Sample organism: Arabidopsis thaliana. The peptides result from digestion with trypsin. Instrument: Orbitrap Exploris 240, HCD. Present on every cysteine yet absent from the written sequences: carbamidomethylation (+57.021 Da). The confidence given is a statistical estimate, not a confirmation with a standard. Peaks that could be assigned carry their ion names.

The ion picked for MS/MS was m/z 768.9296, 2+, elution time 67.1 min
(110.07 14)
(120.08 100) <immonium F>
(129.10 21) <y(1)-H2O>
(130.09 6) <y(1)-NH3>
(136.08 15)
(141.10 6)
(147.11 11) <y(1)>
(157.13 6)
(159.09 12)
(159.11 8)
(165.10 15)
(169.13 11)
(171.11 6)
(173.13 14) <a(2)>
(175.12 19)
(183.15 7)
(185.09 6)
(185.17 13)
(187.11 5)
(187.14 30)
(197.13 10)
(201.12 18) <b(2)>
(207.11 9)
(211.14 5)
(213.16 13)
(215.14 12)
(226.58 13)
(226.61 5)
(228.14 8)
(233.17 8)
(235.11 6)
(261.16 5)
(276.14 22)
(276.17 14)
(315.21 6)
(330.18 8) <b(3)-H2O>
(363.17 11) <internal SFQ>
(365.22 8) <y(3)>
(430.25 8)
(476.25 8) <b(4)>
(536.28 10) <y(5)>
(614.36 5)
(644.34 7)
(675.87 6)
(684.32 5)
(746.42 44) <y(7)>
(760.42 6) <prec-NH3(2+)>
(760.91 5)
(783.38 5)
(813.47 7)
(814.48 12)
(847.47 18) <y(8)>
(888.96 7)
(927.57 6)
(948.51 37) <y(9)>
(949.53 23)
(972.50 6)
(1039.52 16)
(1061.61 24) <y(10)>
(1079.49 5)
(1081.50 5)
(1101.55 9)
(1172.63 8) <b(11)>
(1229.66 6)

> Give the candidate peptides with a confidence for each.
LSFQLTTPLGNAFK [99%]

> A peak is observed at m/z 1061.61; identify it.
The signal at m/z 1061.61 corresponds to y(10), namely the last 10 residues (LTTPLGNAFK), charge 1+.

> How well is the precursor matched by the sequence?
Error +6.4 ppm vs. calculated m/z 768.9247.

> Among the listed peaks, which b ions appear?
b2, b4 and b11.